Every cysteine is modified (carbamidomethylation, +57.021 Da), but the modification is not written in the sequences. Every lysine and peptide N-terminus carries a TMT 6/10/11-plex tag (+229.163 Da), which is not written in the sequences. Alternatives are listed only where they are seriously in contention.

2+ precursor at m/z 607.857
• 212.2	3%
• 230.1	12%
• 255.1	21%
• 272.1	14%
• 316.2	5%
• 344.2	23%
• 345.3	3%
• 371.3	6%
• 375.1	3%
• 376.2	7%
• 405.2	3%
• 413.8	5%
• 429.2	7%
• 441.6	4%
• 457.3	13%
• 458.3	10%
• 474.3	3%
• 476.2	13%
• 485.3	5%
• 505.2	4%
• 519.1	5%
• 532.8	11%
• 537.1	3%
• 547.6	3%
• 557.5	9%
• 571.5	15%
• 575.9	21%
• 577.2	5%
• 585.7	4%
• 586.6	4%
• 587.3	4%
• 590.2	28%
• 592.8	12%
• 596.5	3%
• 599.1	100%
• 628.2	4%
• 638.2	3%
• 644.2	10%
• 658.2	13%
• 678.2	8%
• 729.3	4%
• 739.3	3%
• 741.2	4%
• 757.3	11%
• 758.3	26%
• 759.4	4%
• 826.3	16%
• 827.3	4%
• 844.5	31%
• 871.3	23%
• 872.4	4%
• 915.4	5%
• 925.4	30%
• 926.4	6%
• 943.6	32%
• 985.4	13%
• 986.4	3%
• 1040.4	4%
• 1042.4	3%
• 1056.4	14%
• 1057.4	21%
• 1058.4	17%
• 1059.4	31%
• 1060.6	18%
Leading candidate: NLNSVSVPR - 99%
Chemical formula: C49[13C]4H92N15[15N]O16; Monoisotopic mass: 1213.6982 Da; Explained intensity: 56%; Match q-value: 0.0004; From protein: Hepatocyte growth factor receptor (MET, P08581); Taxon: Homo sapiens; Stretches of unproven order: none
Matched peaks:
ion	m/z
y2	272.1
y3	371.3
y5	557.5
y6	644.2
y7	758.3
y8	871.3
b1	344.2
b2	457.3
b3	571.5
b4	658.2
b5	757.3
b6	844.5
b7	943.6
b8	1040.4
y2-NH3	255.1
b5-H2O	739.3
b6-H2O	826.3
b7-H2O	925.4
a1	316.2
a2	429.2
precursor-H2O²⁺	599.1
y7 isotope	759.4
y8 isotope	872.4

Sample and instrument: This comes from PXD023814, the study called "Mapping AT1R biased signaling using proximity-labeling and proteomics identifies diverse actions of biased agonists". Sample origin: Homo sapiens. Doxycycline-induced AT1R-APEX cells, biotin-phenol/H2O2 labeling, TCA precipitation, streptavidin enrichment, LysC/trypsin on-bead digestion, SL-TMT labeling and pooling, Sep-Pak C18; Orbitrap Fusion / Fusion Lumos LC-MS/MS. Sample details: material: cells (streptavidin-enriched proximity-labeled proteins); genotype: doxycycline-inducible AT1R-APEX overexpression; extract: biotin-streptavidin enrichment; method: TMT multiplexed labeling, Orbitrap. The peptides come from proteins digested with trypsin. Peptides were fragmented with CID. The fragment scans are low resolution (about ±0.5 m/z).